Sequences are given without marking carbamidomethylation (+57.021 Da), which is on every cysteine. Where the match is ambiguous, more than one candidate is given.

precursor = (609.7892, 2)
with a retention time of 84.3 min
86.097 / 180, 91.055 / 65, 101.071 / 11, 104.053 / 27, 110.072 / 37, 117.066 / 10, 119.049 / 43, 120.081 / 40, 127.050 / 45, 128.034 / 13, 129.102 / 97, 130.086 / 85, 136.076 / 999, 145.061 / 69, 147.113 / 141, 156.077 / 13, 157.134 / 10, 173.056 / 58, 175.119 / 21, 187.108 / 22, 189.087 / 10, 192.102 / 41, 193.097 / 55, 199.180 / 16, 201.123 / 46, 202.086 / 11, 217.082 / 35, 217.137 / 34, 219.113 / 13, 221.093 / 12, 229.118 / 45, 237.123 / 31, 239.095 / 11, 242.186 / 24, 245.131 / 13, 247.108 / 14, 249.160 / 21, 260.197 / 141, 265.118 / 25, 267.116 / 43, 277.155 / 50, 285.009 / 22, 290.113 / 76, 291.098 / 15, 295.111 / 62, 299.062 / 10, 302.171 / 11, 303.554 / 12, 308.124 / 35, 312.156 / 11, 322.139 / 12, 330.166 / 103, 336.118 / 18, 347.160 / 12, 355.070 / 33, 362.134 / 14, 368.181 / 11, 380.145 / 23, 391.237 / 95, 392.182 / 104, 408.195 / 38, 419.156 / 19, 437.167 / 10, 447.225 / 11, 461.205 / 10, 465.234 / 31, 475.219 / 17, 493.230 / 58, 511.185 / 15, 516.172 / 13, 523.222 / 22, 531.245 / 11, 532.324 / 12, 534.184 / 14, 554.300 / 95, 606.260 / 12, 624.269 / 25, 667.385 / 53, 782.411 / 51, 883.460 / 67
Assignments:
86.097,immonium L/I
104.053,immonium M
129.102,y1-H2O+
130.086,y1-NH3+
136.076,immonium Y
145.061,a2+
147.113,y1+
173.056,b2+
189.087,TD-CO internal
193.097,GY-CO internal
201.123,DI-CO internal
217.082,TD internal
217.137,ML-CO internal
221.093,GY internal
229.118,DI internal
237.123,YT-CO internal
242.186,y2-H2O+
245.131,ML internal
247.108,YT-H2O internal
249.160,IY-CO internal
260.197,y2+
265.118,YT internal
267.116,YM-CO internal
277.155,IY internal
295.111,YM internal
308.124,a3+
312.156,TDI-H2O internal
322.139,GYT internal
330.166,TDI internal
336.118,b3+
362.134,YTD-H2O internal
380.145,YTD internal
391.237,y3+
392.182,DIY internal
408.195,IYM internal
419.156,b4-H2O+
437.167,b4+
493.230,YTDI internal
523.222,DIYM internal
534.184,b5-H2O+
554.300,y4+
667.385,y5+
782.411,y6+
883.460,y7+
Best match: N[+0.9840]GYTDIYMLK
Assignment confidence: confident, 98%
Modified residues: deamidation on N1
Elemental formula: C55H83N11O18S
Calculated mass: 1217.5638 Da
Precursor mass error: +0.0 ppm
Cleavages seen: 8 of 9
Residues whose order the peaks leave open: N1-G2

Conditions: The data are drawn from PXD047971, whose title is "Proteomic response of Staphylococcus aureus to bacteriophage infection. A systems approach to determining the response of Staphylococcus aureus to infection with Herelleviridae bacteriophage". The sample comes from Staphylococcus aureus. Sample conditions: strain: SA191REV (sequence type 239); material: cells; medium: LB. The peptides result from digestion with trypsin. Mass spectrometer used: Q Exactive HF.